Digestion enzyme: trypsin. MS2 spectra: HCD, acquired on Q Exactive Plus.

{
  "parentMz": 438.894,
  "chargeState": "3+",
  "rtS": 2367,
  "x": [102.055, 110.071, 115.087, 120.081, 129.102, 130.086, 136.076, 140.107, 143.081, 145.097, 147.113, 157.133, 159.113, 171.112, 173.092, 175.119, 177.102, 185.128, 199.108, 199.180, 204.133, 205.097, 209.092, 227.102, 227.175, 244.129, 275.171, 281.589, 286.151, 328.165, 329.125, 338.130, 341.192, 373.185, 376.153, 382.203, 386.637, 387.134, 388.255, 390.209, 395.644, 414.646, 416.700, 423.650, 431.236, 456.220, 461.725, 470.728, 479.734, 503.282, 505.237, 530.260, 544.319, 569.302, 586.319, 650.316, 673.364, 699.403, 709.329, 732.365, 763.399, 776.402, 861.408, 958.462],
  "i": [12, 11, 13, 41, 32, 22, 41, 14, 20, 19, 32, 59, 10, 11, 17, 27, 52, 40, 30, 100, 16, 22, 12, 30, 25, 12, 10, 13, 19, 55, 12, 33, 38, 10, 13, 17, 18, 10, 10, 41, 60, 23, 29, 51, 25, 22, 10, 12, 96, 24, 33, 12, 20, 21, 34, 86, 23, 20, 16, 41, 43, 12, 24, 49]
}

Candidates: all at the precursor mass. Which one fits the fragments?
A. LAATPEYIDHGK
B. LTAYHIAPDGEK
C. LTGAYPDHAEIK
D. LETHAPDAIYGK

A - LAATPEYIDHGK. Matched b and y ion counts: 11 for A, 1 for B, 1 for C and 4 for D.

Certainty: 99%
Matched peaks:
m/z 102.06: E immonium
m/z 110.07: H immonium
m/z 129.10: y1-H2O+
m/z 130.09: y1-NH3+
m/z 136.08: Y immonium
m/z 147.11: y1+
m/z 157.13: a2+
m/z 185.13: b2+
m/z 204.13: y2+
m/z 244.13: internal-AAT
m/z 341.19: y3+
m/z 456.22: y4+
m/z 470.73: y8-H2O++
m/z 479.73: y8++
m/z 530.26: y9++
m/z 569.30: y5+
m/z 732.37: y6+
m/z 861.41: y7+
m/z 958.46: y8+